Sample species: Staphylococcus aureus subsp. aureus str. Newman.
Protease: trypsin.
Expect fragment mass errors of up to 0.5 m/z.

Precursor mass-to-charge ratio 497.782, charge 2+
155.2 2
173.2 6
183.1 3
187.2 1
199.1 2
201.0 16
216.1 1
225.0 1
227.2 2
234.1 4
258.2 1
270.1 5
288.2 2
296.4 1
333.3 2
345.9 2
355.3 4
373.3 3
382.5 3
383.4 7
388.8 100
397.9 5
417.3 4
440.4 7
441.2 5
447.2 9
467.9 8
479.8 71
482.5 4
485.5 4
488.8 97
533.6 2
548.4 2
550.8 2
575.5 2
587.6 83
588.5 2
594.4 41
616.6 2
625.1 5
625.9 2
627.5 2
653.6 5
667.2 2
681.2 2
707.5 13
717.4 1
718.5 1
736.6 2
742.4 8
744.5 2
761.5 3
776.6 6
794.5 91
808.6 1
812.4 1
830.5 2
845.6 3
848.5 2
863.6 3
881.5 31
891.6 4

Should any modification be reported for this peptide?
Negative.

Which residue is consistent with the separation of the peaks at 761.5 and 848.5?
The spacing comes out at 87.0. That corresponds to serine (S), residue mass 87.0.

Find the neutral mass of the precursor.
993.549 Da, where the mass equals 2 times (m/z − 1.00728).

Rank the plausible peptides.
1) ISSLFNVSK | near certain

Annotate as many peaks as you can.
234.1 (y2), 333.3 (y3), 447.2 (y4), 594.4 (y5), 707.5 (y6), 794.5 (y7), 397.9 (y7^2), 881.5 (y8), 201.0 (b2), 548.4 (b5), 761.5 (b7), 848.5 (b8), 388.8 (y7-18^2), 863.6 (y8-18), 183.1 (b2-18), 270.1 (b3-18), 383.4 (b4-18), 173.2 (a2), 373.3 (a4), 488.8 (p-18^2)

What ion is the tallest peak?
The peak at m/z 388.8 comes from y7-18^2, that is, the last 7 residues (SLFNVSK), charge 2+ after loss of water.